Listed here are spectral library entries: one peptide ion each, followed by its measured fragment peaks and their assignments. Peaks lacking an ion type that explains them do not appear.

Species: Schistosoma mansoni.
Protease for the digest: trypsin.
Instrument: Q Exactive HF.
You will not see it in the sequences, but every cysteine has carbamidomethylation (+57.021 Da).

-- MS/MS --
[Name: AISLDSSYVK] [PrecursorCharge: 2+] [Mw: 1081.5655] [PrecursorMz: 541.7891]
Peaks
898.449   100 y8
157.133   94 a2
86.097   86 imm. L/I
698.334   39 y6
185.128   23 b2
583.308   16 y5
173.128   14 internal-IS-CO
136.075   11 imm. Y
811.416   11 y7
201.123   8 internal-IS
409.245   8 y3
147.113   7 y1
254.149   7 b3-H2O
880.442   6 y8-H2O
129.102   6 y1-H2O
246.181   6 y2
316.150   5 internal-SLD
272.160   5 b3
320.123   3 internal-SSY-H2O
130.086   3 y1-NH3
84.081   3 imm. K-NH3
496.276   3 y4
251.102   2 internal-SY
338.134   2 internal-SSY
Estimated confidence: near certain, 99%

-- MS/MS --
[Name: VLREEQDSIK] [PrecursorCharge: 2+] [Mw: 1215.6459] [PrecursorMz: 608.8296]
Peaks
870.430   100 b7
957.462   71 b8
1042.552   50 a9
1216.653   43 precursor
86.097   43 imm. L/I
147.113   33 y1
1070.541   28 b9
84.081   28 imm. K-NH3
130.086   27 y1-NH3
129.102   26 y1-H2O
939.452   19 b8-H2O
929.463   8 a8
347.229   7 y3
755.397   7 b6
1052.547   7 b9-H2O
627.346   6 b5
987.476   6 y8-NH3
260.197   5 y2
185.165   5 a2
101.071   4 imm. Q
201.123   3 internal-SI
84.045   2 imm. E-H2O
173.128   2 internal-SI-CO
Estimated confidence: near certain, 99%

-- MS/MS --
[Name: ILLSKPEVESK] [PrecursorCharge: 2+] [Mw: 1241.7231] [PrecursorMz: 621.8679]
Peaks
688.349   100 y6
86.096   90 imm. L/I
1016.558   50 y9
129.102   44 y1-H2O
199.180   44 a2
903.472   41 y8
227.175   40 b2
216.134   19 y2-H2O
234.145   16 y2
147.113   15 y1
816.448   11 y7
998.551   8 y9-H2O
885.470   7 y8-H2O
670.341   7 y6-H2O
455.215   6 internal-PEVE
201.123   6 internal-LS
229.119   5 internal-EV
326.170   4 internal-PEV
345.178   4 y3-H2O
183.113   3 internal-LS-H2O
130.086   3 y1-NH3
102.055   3 imm. E
Estimated confidence: near certain, 99%

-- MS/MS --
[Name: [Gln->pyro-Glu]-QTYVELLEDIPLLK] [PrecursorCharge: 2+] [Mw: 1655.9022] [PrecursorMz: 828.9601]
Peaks
470.332   100 y4
475.217   49 b4
447.222   34 a4
136.075   33 imm. Y
940.568   29 y8
604.258   26 b5
229.118   21 internal-VE
260.196   18 y2
324.227   17 internal-IPL
1053.649   16 y9
583.418   15 y5
376.150   15 b3
1182.697   15 y10
211.143   15 internal-IP
358.139   11 b3-H2O
698.442   10 y6
147.112   10 y1
129.102   7 y1-H2O
183.148   6 internal-IP-CO
471.244   6 internal-LLED
717.345   5 b6
392.181   5 internal-YVE
373.280   4 y3
130.086   4 y1-NH3
452.322   4 y4-H2O
358.161   4 internal-LED
809.473   3 y7-H2O
243.133   3 internal-EL
Estimated confidence: near certain, 99%